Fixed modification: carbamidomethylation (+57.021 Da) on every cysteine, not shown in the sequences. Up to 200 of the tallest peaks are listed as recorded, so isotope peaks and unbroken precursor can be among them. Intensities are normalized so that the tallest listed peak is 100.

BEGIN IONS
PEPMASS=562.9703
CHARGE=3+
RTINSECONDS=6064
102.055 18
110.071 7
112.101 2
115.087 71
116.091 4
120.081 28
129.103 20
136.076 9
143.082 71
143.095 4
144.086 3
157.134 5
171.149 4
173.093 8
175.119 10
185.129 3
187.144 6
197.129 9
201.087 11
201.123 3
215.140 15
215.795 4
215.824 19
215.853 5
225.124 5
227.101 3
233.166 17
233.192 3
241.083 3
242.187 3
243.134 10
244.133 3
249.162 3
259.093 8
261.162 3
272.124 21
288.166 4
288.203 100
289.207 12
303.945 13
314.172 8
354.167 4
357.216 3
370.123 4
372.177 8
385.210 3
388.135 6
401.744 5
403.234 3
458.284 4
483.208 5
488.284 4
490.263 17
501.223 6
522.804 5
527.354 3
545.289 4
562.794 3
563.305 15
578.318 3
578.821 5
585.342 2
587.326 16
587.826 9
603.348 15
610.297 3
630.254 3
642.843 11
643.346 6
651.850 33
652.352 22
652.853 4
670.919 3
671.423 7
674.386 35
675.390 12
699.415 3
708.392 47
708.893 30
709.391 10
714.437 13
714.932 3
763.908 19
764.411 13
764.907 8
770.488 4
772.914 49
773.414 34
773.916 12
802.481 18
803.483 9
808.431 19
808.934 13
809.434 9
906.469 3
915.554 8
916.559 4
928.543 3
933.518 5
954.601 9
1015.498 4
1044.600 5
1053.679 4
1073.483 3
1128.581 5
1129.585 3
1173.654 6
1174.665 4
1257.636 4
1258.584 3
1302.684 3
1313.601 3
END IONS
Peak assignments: 102.06: imm. E | 115.09: a2 | 116.09: a2+i | 143.08: b2 | 144.09: b2+i | 157.13: AL-CO internal | 173.09: AE-CO internal | 175.12: y1 | 185.13: AL internal | 201.09: AE internal | 201.12: LS internal | 215.14: EL-CO internal | 225.12: EL-H2O internal | 241.08: EE-H2O internal | 242.19: LK internal | 243.13: EL internal | 244.13: a3 | 259.09: EE internal | 272.12: b3 | 288.20: y2 | 289.21: y2+i | 314.17: AEL internal | 354.17: ELE-H2O internal | 357.22: a4 | 370.12: EEE-H2O internal | 372.18: ELE internal | 385.21: b4 | 388.14: EEE internal | 401.74: y7^2 | 403.23: y3 | 458.28: y8^2 | 490.26: y4 | 501.22: ELEE internal | 522.80: y9^2 | 578.32: y10-H2O^2 | 578.82: y10-NH3^2 | 585.34: y5-H2O | 587.33: y10^2 | 587.83: y10^2+i | 603.35: y5 | 642.84: b12^2 | 643.35: b12^2+i | 651.85: y11^2 | 652.35: y11^2+i | 652.85: y11^2+2i | 674.39: y6 | 675.39: y6+i | 708.39: y12^2 | 708.89: y12^2+i | 709.39: y12^2+2i | 763.91: y13-H2O^2 | 764.41: y13-H2O^2+i | 764.91: y13-H2O^2+2i | 772.91: y13^2 | 773.41: y13^2+i | 773.92: y13^2+2i | 802.48: y7 | 803.48: y7+i | 808.43: y14^2 | 808.93: y14^2+i | 809.43: y14^2+2i | 915.55: y8 | 916.56: y8+i | 1044.60: y9 | 1173.65: y10 | 1174.67: y10+i | 1302.68: y11
Likeliest peptide: AAELEEELKALSDLR 99%
Mods: none
Error: +3.3 ppm
Explained intensity: 77%
Bond coverage: 14 of 14
Species: Mus musculus
Measured neutral mass: 1685.889 Da
Order taken from the database: none

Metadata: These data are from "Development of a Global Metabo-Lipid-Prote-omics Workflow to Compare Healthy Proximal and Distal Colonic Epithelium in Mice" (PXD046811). Sampled organism(s): Mus musculus. Experimental condition: genotype: wild type; health: healthy. The proteins underwent trypsin digestion. Acquisition: HCD on Q Exactive HF-X.